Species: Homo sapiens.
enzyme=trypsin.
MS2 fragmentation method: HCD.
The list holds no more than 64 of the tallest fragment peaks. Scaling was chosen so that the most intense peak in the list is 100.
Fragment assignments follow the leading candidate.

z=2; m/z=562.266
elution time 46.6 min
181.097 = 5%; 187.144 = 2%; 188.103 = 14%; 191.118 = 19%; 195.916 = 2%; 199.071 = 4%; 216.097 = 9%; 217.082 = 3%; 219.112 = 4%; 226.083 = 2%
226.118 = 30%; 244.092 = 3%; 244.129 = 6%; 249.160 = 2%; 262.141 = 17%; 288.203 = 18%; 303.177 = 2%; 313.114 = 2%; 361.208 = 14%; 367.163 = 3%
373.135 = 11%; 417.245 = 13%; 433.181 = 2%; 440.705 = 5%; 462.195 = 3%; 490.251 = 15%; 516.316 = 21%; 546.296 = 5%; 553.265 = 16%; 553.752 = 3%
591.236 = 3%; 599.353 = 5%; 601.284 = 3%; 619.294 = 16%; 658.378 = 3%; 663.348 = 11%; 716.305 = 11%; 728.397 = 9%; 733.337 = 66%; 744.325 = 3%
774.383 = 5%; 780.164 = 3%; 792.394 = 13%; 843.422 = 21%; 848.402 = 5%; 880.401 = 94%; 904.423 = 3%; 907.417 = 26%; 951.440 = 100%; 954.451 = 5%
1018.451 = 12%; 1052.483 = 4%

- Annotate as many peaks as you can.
  y2+ +DK (262.14), y3+ +V (361.21), y4+ +Q(deam) (490.25), y5+ +E (619.29), y6+ +N (733.34), y7+ +F (880.40), y7++ (440.71), y8+ +A (951.44), y9+ +T (1052.48), b3+ +ATA (244.13), y5-H2O+ (601.28), y6-NH3+ (716.31), b3-H2O+ (226.12), prec-H2O++ (553.27), prec-NH3++ (553.75), AF-CO internal (191.12), NE-CO internal (216.10), AF internal (219.11), NE-H2O internal (226.08), NE internal (244.09), NEQ(deam) internal (373.14), AFNE internal (462.20)

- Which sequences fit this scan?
  ATAFNEQ(deam)VDK
Confidence: 99%
Lower-ranked matches: none